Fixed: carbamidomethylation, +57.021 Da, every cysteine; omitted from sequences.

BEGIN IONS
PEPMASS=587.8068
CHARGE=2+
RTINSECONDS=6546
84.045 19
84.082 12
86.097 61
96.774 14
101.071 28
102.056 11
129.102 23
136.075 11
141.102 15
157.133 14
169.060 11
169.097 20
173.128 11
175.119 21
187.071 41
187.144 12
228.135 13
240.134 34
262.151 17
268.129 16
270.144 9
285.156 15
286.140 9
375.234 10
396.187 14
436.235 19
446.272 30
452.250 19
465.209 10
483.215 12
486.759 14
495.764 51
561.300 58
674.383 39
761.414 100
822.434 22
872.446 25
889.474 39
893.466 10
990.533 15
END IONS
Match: EGVQSIDALSR
Certainty: confident, 99%
Chemical formula: C48H83N15O19
Calculated mass: 1173.5990 Da
Error: +0.1 ppm
Intensity explained: 66%
Bonds covered: 9 of 10
Neutral mass: 1173.599 Da
Order not fixed by the main ion series: E1-G2
Assigned peaks: 761.414 y7; 86.097 Imm-L/I; 561.300 y5; 187.071 b2; 889.474 y8; 674.383 y6; 446.272 y4; 101.071 Imm-Q; 872.446 y8-NH3; 175.119 y1; 84.045 Imm-E-H2O; 436.235 y8-H2O²⁺; 262.151 y2; 268.129 b3-H2O; 285.156 internal GVQ; 396.187 b4-H2O; 228.135 internal VQ; 483.215 b5-H2O; 102.056 a1; 169.060 b2-H2O; 375.234 y3; 286.140 b3

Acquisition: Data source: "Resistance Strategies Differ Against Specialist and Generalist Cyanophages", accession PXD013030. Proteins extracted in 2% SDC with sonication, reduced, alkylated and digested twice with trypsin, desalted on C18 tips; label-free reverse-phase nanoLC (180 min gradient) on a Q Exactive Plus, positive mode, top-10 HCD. Proteins were cut into peptides with trypsin. Fragmentation used: HCD.